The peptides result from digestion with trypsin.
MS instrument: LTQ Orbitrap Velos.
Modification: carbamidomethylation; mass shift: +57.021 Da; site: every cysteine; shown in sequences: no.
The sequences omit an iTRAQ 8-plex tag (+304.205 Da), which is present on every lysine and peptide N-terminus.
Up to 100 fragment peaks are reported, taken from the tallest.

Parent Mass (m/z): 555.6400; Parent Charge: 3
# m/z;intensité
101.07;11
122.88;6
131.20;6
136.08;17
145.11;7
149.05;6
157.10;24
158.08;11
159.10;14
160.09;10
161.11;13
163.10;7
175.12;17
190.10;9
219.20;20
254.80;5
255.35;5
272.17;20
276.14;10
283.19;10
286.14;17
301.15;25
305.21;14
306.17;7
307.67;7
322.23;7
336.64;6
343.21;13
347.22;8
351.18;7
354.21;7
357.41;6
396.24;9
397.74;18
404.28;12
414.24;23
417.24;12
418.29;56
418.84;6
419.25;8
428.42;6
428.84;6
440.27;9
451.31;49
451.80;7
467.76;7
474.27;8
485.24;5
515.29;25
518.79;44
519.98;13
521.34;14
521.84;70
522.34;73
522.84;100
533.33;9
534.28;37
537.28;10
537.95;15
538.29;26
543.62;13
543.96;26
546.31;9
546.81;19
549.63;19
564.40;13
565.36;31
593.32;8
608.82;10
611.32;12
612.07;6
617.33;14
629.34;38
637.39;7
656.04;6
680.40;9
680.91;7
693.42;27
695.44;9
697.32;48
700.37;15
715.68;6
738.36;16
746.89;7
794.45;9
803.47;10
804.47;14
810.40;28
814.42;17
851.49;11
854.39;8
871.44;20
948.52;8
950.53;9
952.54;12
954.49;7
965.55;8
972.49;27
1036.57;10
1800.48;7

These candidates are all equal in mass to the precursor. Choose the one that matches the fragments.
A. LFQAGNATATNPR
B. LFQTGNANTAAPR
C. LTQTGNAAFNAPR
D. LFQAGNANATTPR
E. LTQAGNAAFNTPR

LFQTGNANTAAPR, listed as B. The matched b and y ions number 6 for A, 16 for B, 4 for C, 7 for D and 3 for E.

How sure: confident
Annotated peaks: 101.07 Imm-Q; 175.12 y_1; 272.17 y_2; 306.17 y_6-H2O^2; 343.21 y_3; 414.24 y_4; 418.29 b_1; 515.29 y_5; 549.63 parent-H2O^3; 565.36 b_2; 611.32 y_6-H2O; 629.34 y_6; 693.42 b_3; 700.37 y_7; 814.42 y_8; 851.49 b_5; 871.44 y_9; 948.52 b_6-NH3; 954.49 y_10-H2O; 965.55 b_6; 972.49 y_10; 1036.57 b_7